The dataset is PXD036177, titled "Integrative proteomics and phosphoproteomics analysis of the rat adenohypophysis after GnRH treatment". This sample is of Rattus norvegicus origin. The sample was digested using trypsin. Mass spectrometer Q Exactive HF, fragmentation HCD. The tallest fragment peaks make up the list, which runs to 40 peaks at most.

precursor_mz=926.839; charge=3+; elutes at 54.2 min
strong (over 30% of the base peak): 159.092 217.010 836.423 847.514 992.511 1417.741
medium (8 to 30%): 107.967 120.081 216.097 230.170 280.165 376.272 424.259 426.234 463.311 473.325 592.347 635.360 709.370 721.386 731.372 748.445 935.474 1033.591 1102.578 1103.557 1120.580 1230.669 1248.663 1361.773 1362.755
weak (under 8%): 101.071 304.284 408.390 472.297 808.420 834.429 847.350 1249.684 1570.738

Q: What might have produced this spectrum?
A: {"[TMT6plex]-EIYLVWSQLPSLQGVDEESK[TMT6plex]": "99%"}

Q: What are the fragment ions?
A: 101.071: immonium Q, 159.092: immonium W, 216.097: int. SQ, 230.170: intact tag, 376.272: y1, 426.234: int. SQLP, 463.311: y2, 472.297: b2, 592.347: y3, 635.360: b3, 709.370: y11++, 721.386: y4, 748.445: b4, 836.423: y5, 847.514: b5, 935.474: y6, 992.511: y7, 1033.591: b6, 1102.578: y8-H2O, 1103.557: y8-NH3, 1120.580: y8, 1230.669: b8-H2O, 1248.663: b8, 1361.773: b9, 1417.741: y11

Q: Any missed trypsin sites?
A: Zero.

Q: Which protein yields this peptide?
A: Prolactin (Prl, P01237), residues 172 to 191.

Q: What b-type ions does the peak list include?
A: b2, b3, b4, b5, b6, b8 and b9.

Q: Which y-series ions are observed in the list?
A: y1, y2, y3, y4, y5, y6, y7, y8 and y11.